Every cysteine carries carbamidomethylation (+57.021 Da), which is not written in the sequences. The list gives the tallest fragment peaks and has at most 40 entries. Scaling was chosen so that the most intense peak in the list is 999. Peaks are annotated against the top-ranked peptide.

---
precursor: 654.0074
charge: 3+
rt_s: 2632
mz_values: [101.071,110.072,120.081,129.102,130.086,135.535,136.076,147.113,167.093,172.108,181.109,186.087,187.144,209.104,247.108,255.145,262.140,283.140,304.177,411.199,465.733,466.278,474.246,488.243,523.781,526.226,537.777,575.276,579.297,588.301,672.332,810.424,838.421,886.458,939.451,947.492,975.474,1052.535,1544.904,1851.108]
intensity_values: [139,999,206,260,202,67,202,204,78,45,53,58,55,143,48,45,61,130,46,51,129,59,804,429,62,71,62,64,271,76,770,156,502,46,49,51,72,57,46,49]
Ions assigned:
y1 +K	147.113
y2 +D	262.140
y5 +GQQ	575.276
y6 +P	672.332
y8 +TI	886.458
b7	838.421
b8 +H	975.474
b8^2+	488.243
b9^2+ +V	537.777
b10^2+ +T	588.301
y1-H2O	129.102
y1-NH3	130.086
b7-NH3^2+	411.199
b10-H2O^2+	579.297
a7	810.424
internal GQ	186.087
internal PGQ	283.140
internal RF	304.177
internal PGQQD	526.226
Imm-Q	101.071
Imm-H	110.072
Imm-F	120.081
Imm-Y	136.076
Matches:
1. YRFLSNGHVTIPGQQDK - 99%
Modified residues: none | Mass error: +2.1 ppm | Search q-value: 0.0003 | Taxon: Mus musculus | Order taken from the database: Y1-G7, G13-Q15

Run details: This one is from Mus musculus. Experimental condition: fraction: SAX fraction pH 3. Cleaved with trypsin. Fragment ions were generated by HCD.